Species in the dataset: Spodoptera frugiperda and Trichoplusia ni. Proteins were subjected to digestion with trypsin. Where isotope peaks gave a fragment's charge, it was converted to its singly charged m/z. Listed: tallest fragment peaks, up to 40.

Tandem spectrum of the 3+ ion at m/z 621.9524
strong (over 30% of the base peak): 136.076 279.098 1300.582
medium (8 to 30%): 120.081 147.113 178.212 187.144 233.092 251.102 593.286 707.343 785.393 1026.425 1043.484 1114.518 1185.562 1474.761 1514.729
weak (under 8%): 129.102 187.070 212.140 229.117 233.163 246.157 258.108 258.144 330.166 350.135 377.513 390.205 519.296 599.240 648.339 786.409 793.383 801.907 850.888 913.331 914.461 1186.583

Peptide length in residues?
Residues: 16.

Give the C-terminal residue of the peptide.
Lysine, written K.

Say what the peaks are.
ion	m/z
y1	147.11
y4	519.30
y5	648.34
y6	785.39
y8	1043.48
y9	1114.52
y10	1185.56
y10²⁺	593.29
y11	1300.58
y12²⁺	707.34
y13	1514.73
y14²⁺	793.38
y15²⁺	850.89
b2	279.10
b3	350.14
y1-H2O	129.10
y2-NH3	258.14
a2	251.10
internal-DA	187.07
internal-ID	229.12
internal-DAA	258.11
internal-TID	330.17
imm Y	136.08

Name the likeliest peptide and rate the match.
YDATIDAAEEHEMLQK, confident

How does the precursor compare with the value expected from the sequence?
The theoretical m/z is 621.9525, which gives an error of -0.1 ppm.

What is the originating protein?
Pre-rRNA-processing protein TSR1 homolog (LOC113502382, A0A7E5WGA3, Trichoplusia ni), residues 449 to 464.

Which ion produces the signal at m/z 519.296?
What appears at m/z 519.296 is y4, namely the last 4 residues (MLQK), charge 1+.

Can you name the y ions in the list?
y1, y4, y5, y6, y8, y9, y10, y11, y12, y13, y14 and y15.